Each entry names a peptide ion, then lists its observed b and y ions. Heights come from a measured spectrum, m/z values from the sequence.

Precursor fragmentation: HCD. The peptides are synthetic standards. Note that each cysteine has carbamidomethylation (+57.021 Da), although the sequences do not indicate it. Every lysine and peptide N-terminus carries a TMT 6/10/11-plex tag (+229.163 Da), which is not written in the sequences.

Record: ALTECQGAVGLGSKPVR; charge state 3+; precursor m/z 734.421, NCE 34
175.119(72%) [y1]
301.207(77%) [b1]
364.753(11%) [y4²⁺]
371.240(70%) [y3]
408.269(13%) [y5²⁺]
414.291(69%) [b2]
436.779(26%) [y6²⁺]
493.321(20%) [y7²⁺]
515.339(43%) [b3]
521.832(64%) [y8²⁺]
571.366(46%) [y9²⁺]
606.885(18%) [y10²⁺]
635.396(33%) [y11²⁺]
644.382(100%) [b4]
699.425(23%) [y12²⁺]
779.440(44%) [y13²⁺]
804.412(41%) [b5]
815.530(11%) [y5]
843.962(20%) [y14²⁺]
872.552(59%) [y6]
894.485(49%) [y15²⁺]
916.011(33%) [b14²⁺]
932.471(16%) [b6]
951.027(38%) [y16²⁺]
985.636(18%) [y7]
989.492(28%) [b7]
1014.072(39%) [b16²⁺]
1042.657(95%) [y8]
1060.529(52%) [b8]
1141.725(34%) [y9]
1159.598(15%) [b9]
1212.763(8%) [y10]
1216.619(11%) [b10]
1269.784(23%) [y11]
1397.843(5%) [y12]
1557.873(3%) [y13]

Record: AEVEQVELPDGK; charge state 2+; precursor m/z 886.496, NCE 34
301.207(14%) [b1]
376.276(6%) [y1]
430.250(39%) [b2]
433.297(100%) [y2]
529.318(22%) [b3]
548.324(3%) [y3]
645.377(74%) [y4]
658.361(27%) [b4]
758.461(23%) [y5]
786.419(33%) [b5]
885.488(24%) [b6]
887.504(18%) [y6]
986.572(11%) [y7]
1014.531(39%) [b7]
1114.631(6%) [y8]
1127.615(26%) [b8]
1243.673(7%) [y9]
1339.694(12%) [b10]
1342.742(4%) [y10]
1471.784(2%) [y11]

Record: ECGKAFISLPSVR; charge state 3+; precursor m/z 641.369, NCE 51
175.119(100%) [y1]
274.187(11%) [y2]
359.213(31%) [b1]
361.219(6%) [y3]
458.272(27%) [y4]
467.265(24%) [b4²⁺]
502.784(30%) [b5²⁺]
519.243(11%) [b2]
571.356(5%) [y5]
576.318(21%) [b6²⁺]
632.860(6%) [b7²⁺]
658.388(7%) [y6]
676.376(6%) [b8²⁺]
771.472(4%) [y7]
918.541(3%) [y8]
989.578(2%) [y9]
1004.560(1%) [b5]
1151.628(2%) [b6]

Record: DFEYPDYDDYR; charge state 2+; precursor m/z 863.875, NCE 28
175.119(8%) [y1]
338.182(100%) [y2]
345.197(14%) [b1]
453.209(16%) [y3]
492.266(5%) [b2]
621.308(23%) [b3]
731.299(30%) [y5]
784.371(26%) [b4]
846.326(1%) [y6]
943.379(8%) [y7]
996.451(22%) [b6]
1106.443(5%) [y8]
1159.515(1%) [b7]
1235.485(1%) [y9]
1274.542(5%) [b8]
1382.554(3%) [y10]
1389.568(19%) [b9]

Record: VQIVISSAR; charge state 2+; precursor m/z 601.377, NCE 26
175.119(55%) [y1]
246.156(7%) [y2]
329.239(73%) [b1]
420.220(6%) [y4]
457.297(24%) [b2]
533.304(16%) [y5]
570.381(25%) [b3]
632.373(26%) [y6]
669.450(53%) [b4]
745.457(22%) [y7]
782.534(38%) [b5]
869.566(22%) [b6]
873.515(100%) [y8]
956.598(10%) [b7]
1027.635(16%) [b8]

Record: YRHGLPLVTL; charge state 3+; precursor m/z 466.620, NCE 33
132.102(16%) [y1]
233.150(26%) [y2]
372.211(1%) [b4²⁺]
428.753(18%) [b5²⁺]
477.280(24%) [b6²⁺]
533.822(100%) [b7²⁺]
583.356(51%) [b8²⁺]
633.880(10%) [b9²⁺]
856.499(3%) [b5]
1066.636(2%) [b7]

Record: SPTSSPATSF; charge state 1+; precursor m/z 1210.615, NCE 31
166.086(1%) [y1]
253.118(2%) [y2]
317.202(46%) [b1]
354.166(3%) [y3]
414.255(1%) [b2]
515.303(23%) [b3]
522.256(30%) [y5]
602.335(48%) [b4]
609.288(5%) [y6]
689.367(100%) [b5]
696.320(1%) [y7]
786.419(2%) [b6]
857.457(32%) [b7]
894.420(31%) [y9]
958.504(33%) [b8]
1045.536(21%) [b9]

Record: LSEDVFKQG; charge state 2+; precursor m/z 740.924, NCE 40
343.254(40%) [b1]
430.286(20%) [b2]
559.329(16%) [b3]
561.356(34%) [y3]
639.379(16%) [b7²⁺]
674.356(100%) [b4]
703.408(7%) [b8²⁺]
708.424(27%) [y4]
773.424(28%) [b5]
807.493(24%) [y5]
920.493(22%) [b6]
922.520(13%) [y6]
1051.562(3%) [y7]
1138.594(16%) [y8]

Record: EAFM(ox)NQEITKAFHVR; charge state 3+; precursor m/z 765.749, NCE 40
175.119(100%) [y1]
274.187(18%) [y2]
359.213(84%) [b1]
411.246(23%) [y3]
430.250(78%) [b2]
493.809(14%) [y6²⁺]
544.332(8%) [y7²⁺]
558.315(20%) [y4]
577.318(80%) [b3]
600.874(23%) [y8²⁺]
629.352(24%) [y5]
665.396(10%) [y9²⁺]
729.425(9%) [y10²⁺]
786.446(16%) [y11²⁺]
833.947(3%) [b10²⁺]
1087.657(32%) [y7]
1200.741(19%) [y8]
1329.784(13%) [y9]
1457.843(5%) [y10]
1718.921(4%) [y12]

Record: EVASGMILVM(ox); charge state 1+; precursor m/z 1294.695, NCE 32
166.053(3%) [y1]
265.122(3%) [y2]
359.213(14%) [b1]
378.206(1%) [y3]
458.281(19%) [b2]
529.318(24%) [b3]
616.350(18%) [b4]
673.372(31%) [b5]
804.412(94%) [b6]
917.496(100%) [b7]
1030.580(88%) [b8]
1129.649(47%) [b9]